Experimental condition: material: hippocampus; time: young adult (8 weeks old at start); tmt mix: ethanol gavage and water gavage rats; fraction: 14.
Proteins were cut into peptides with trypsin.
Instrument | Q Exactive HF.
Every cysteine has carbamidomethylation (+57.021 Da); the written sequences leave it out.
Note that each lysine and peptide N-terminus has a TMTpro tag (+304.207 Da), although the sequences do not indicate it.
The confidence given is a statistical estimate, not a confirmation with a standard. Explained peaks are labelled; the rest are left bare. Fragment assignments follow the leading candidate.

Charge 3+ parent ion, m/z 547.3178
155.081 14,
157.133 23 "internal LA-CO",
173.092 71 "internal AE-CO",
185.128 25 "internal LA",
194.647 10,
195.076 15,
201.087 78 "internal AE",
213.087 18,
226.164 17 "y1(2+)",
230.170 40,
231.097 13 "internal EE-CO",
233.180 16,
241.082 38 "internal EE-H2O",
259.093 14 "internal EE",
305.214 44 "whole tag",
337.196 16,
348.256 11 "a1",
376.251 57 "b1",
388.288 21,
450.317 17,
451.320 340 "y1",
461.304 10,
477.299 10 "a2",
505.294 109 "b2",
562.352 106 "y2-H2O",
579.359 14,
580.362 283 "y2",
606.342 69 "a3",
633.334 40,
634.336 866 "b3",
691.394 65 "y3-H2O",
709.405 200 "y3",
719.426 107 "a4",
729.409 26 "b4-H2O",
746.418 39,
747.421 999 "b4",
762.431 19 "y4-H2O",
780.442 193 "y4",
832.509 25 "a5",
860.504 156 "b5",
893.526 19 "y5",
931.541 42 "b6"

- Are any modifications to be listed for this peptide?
  No reportable modification.

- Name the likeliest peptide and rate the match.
  AEELLAEEK
Assignment confidence: 99%
Also possible: n/a

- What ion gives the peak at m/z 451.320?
  m/z 451.320, ion y1, the last residue (K), charge 1+.